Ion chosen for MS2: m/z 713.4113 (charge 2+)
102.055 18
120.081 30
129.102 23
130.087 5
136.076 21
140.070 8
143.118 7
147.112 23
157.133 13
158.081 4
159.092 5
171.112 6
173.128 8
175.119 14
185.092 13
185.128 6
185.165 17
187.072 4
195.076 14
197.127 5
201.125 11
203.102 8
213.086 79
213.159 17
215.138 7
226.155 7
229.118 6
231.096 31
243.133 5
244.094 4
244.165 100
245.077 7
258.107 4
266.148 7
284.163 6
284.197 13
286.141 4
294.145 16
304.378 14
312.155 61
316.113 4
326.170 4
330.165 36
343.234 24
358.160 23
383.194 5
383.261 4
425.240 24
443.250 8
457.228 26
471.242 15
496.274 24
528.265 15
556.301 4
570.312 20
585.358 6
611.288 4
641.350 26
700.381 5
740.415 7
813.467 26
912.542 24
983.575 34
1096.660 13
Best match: none found
Measured neutral mass: 1424.808 Da

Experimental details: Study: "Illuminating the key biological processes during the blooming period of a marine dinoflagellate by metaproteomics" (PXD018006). The analysed material came from Prorocentrum donghaiense. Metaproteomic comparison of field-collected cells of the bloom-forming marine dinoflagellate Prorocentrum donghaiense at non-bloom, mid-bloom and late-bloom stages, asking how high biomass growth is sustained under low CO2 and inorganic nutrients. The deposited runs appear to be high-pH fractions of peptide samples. Conditions of this sample: material: cells (field phytoplankton); setting: coastal sea, dinoflagellate bloom area; extract: tryptic peptides, high-pH reversed-phase fraction. Digestion enzyme: trypsin. Instrument used: Q Exactive HF. Fragmentation used: HCD.